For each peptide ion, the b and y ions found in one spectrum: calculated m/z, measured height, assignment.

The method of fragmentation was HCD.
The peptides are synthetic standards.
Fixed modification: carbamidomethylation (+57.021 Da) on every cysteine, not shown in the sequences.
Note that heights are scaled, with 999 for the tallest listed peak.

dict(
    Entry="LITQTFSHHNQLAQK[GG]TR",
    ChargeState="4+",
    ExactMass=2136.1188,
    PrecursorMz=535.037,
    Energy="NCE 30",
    Mz=np.array([175.119, 227.175, 276.167, 323.685, 328.223, 359.204, 518.305, 533.277, 561.289, 590.299, 603.975, 605.326, 637.658, 646.363, 654.328, 673.855, 675.352, 710.870, 717.400, 746.389, 790.906, 810.418, 830.484, 841.430, 905.459, 931.487, 955.983, 958.543, 1072.586, 1209.645]),
    RelativeIntensity=np.array([60, 290, 120, 20, 40, 30, 210, 20, 90, 30, 50, 110, 719, 390, 250, 110, 130, 40, 539, 40, 240, 30, 130, 999, 80, 30, 40, 70, 40, 30]),
    annotation=["y1", "b2", "y2", "y4(2+)", "b3", "y5(2+)", "y3", "b9(2+)", "y13(3+)", "b10(2+)", "y14(3+)", "y9(2+)", "y15(3+)", "y4", "b11(2+)", "y10(2+)", "y16(3+)", "b12(2+)", "y5", "b13(2+)", "y12(2+)", "b14(2+)", "y6", "y13(2+)", "y14(2+)", "b15(2+)", "y15(2+)", "y7", "y8", "y9"]
)

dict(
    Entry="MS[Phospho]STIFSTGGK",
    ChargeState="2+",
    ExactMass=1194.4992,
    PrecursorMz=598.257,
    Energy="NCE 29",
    Mz=np.array([147.113, 204.134, 261.156, 299.046, 362.203, 449.235, 596.304, 709.388, 810.436, 897.468, 1064.466]),
    RelativeIntensity=np.array([200, 40, 160, 130, 190, 420, 999, 480, 310, 310, 140]),
    annotation=["y1", "y2", "y3", "b2", "y4", "y5", "y6", "y7", "y8", "y9", "y10"]
)

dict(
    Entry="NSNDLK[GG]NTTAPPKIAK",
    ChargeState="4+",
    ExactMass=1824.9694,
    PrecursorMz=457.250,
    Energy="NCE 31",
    Mz=np.array([147.113, 202.082, 218.150, 278.694, 316.125, 327.221, 331.234, 362.739, 413.263, 431.152, 459.329, 463.787, 465.949, 520.809, 542.305, 544.236, 556.382, 641.878, 653.434, 698.420, 724.472, 755.933, 786.374, 825.519, 926.567, 1040.610]),
    RelativeIntensity=np.array([150, 160, 70, 20, 20, 549, 70, 100, 80, 110, 30, 90, 10, 100, 20, 60, 300, 50, 999, 20, 280, 10, 30, 160, 20, 10]),
    annotation=["y1", "b2", "y2", "y5(2+)", "b3", "y6(2+)", "y3", "y7(2+)", "y8(2+)", "b4", "y4", "y9(2+)", "y12(3+)", "y10(2+)", "y14(3+)", "b5", "y5", "y11(2+)", "y6", "y12(2+)", "y7", "y13(2+)", "b6", "y8", "y9", "y10"]
)

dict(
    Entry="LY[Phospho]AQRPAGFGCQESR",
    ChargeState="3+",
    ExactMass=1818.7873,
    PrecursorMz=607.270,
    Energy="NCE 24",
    Mz=np.array([175.119, 262.151, 356.663, 357.121, 368.656, 428.158, 440.707, 442.190, 542.752, 554.746, 571.263, 632.796, 696.826, 712.318, 732.344, 736.304, 779.829, 853.859, 940.394, 1108.484]),
    RelativeIntensity=np.array([30, 110, 50, 220, 40, 40, 60, 40, 60, 150, 140, 250, 160, 120, 999, 180, 40, 729, 40, 40]),
    annotation=["y1", "y2", "b5(2+)", "b2", "y6(2+)", "b3", "b7(2+)", "y7(2+)", "b9(2+)", "y10(2+)", "b10(2+)", "y11(2+)", "y12(2+)", "b5", "y13(2+)", "y6", "b13(2+)", "y14(2+)", "y8", "y10"]
)

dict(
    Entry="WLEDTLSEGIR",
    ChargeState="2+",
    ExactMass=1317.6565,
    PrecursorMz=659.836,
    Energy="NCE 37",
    Mz=np.array([175.119, 288.203, 300.171, 345.224, 474.267, 561.299, 674.383, 775.431, 890.458, 1019.500, 1132.584]),
    RelativeIntensity=np.array([460, 50, 100, 220, 60, 280, 230, 509, 400, 999, 430]),
    annotation=["y1", "y2", "b2", "y3", "y4", "y5", "y6", "y7", "y8", "y9", "y10"]
)

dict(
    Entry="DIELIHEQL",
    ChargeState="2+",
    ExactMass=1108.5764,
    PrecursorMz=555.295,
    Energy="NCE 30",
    Mz=np.array([132.102, 229.118, 358.161, 471.245, 497.782, 526.262, 639.346, 752.430, 850.430, 881.473, 978.489]),
    RelativeIntensity=np.array([185, 814, 481, 111, 74, 629, 407, 370, 74, 999, 111]),
    annotation=["y1", "b2", "b3", "b4", "y8(2+)", "y4", "y5", "y6", "b7", "y7", "b8"]
)

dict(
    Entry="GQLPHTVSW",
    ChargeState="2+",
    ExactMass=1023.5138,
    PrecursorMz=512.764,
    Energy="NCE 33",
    Mz=np.array([186.087, 205.097, 292.129, 299.171, 492.245, 533.283, 629.304, 634.331, 726.357, 733.399, 820.431, 839.441]),
    RelativeIntensity=np.array([999, 839, 689, 90, 40, 50, 180, 470, 440, 220, 200, 240]),
    annotation=["b2", "y1", "y2", "b3", "y4", "b5", "y5", "b6", "y6", "b7", "b8", "y7"]
)